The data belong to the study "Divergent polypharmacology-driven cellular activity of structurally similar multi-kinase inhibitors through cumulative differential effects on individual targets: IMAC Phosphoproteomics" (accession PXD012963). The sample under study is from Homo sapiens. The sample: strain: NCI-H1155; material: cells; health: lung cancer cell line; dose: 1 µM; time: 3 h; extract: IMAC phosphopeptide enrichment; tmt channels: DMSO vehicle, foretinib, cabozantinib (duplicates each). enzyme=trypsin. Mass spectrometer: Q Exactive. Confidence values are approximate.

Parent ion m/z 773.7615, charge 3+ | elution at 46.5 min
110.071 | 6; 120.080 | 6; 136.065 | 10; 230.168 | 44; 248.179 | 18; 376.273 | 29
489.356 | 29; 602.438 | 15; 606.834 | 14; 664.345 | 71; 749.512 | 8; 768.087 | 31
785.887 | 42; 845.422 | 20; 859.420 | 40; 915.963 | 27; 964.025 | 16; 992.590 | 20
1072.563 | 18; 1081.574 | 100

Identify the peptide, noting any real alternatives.
1) [TMT6plex]-YGEK[TMT6plex]FEDENFILK[TMT6plex] [confident]

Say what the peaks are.
376.27 [y1]; 489.36 [y2]; 602.44 [y3]; 749.51 [y4]; 992.59 [y6]; 964.03 [y12++]; 606.83 [b6++]; 664.35 [b7++]; 785.89 [b9++]; 859.42 [b10++]; 915.96 [b11++]; 768.09 [p-NH3+++]; 120.08 [imm(F)]; 230.17 [cleaved tag]

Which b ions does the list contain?
b6, b7, b9, b10 and b11.

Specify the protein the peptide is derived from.
Peptidyl-prolyl cis-trans isomerase A (PPIA, P62937), residues 79 to 91.